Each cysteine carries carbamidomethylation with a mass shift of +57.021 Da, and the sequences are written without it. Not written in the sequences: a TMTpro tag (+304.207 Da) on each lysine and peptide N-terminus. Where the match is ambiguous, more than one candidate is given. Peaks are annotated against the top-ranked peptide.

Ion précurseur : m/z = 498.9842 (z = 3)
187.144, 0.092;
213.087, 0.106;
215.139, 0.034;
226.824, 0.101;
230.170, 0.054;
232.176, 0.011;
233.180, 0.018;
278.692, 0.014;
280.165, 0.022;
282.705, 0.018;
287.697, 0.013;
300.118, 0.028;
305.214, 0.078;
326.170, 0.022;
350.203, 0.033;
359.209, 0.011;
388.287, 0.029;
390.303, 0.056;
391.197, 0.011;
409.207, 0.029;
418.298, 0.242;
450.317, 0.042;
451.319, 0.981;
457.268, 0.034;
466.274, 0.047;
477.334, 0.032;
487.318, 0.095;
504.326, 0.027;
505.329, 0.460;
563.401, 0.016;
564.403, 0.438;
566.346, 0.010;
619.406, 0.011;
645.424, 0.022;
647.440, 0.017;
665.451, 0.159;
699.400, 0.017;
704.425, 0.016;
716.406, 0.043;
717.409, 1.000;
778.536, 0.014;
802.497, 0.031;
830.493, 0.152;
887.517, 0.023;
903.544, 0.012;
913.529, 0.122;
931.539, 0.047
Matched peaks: int(LT-CO) at 187.14; int(PD) at 213.09; int(LT) at 215.14; y2 2+ at 282.71; int(SPD) at 300.12; cleaved tag at 305.21; int(PDL) at 326.17; a1 at 390.30; b1 at 418.30; y1 at 451.32; a2 at 477.33; b2-H2O at 487.32; b2 at 505.33; y2 at 564.40; y3-H2O at 647.44; y3 at 665.45; b4-H2O at 699.40; b4 at 717.41; y4 at 778.54; a5 at 802.50; b5 at 830.49; a6 at 903.54; b6-H2O at 913.53; b6 at 931.54
Match: LSPDLTLK
Confidence: near certain
Elemental formula: C56[13C]14H121N11[15N]4O19
Monoisotopic mass: 1493.9314 Da
Mass error: -0.4 ppm
Share of listed intensity explained: 87%
Bond coverage: 6 of 7
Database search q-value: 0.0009
From protein: Delta-aminolevulinic acid dehydratase (hemB, Q6MHU2)
Position in protein: 67-74
Order not fixed by the main ion series: P3-D4

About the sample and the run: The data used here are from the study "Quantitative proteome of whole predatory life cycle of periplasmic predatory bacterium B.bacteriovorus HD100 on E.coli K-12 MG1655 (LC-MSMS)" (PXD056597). Organism of origin: Bdellovibrio bacteriovorus HD100. Sample conditions: strain: HD100 and K-12 MG1655; material: cell pellet; genotype: wild type; medium: Ca/HEPES buffer. The peptides result from digestion with trypsin. Instrument used: Orbitrap Fusion Lumos.